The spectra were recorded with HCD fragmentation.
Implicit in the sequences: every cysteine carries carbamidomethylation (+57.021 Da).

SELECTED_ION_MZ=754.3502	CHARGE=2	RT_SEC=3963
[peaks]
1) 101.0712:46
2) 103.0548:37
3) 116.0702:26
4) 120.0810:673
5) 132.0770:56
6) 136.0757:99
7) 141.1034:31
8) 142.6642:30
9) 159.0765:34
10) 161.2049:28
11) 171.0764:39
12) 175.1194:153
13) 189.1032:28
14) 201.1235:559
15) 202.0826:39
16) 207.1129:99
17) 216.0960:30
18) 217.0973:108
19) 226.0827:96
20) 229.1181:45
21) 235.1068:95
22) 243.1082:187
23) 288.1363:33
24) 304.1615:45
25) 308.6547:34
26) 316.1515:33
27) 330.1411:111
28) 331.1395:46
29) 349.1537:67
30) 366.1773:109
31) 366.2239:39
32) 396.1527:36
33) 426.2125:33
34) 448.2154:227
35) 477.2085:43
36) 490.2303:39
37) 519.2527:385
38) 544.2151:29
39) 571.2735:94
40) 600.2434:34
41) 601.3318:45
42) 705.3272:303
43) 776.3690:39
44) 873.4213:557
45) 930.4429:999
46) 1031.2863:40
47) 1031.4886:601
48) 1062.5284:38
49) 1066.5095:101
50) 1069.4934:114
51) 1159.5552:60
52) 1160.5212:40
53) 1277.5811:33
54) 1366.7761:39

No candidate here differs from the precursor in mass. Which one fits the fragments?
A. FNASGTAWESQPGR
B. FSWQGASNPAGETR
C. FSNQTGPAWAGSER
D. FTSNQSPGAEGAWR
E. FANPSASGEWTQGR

Final answer: C, FSNQTGPAWAGSER. Matched ions (b and y): 4 for A, 2 for B, 13 for C, 2 for D and 2 for E.

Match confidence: firm, 99%
Peaks accounted for:
175.1194 y1+
304.1615 y2+
448.2154 y4+
519.2527 y5+
705.3272 y6+
776.3690 y7+
873.4213 y8+
930.4429 y9+
1031.4886 y10+
1159.5552 y11+
235.1068 b2+
349.1537 b3+
477.2085 b4+
571.2735 y11-H2O++
217.0973 b2-H2O+
331.1395 b3-H2O+
207.1129 a2+
159.0765 int TG
202.0826 int SN
216.0960 int AGS
243.1082 int NQ
330.1411 int SNQ
426.2125 int PAWA
101.0712 immonium Q
120.0810 immonium F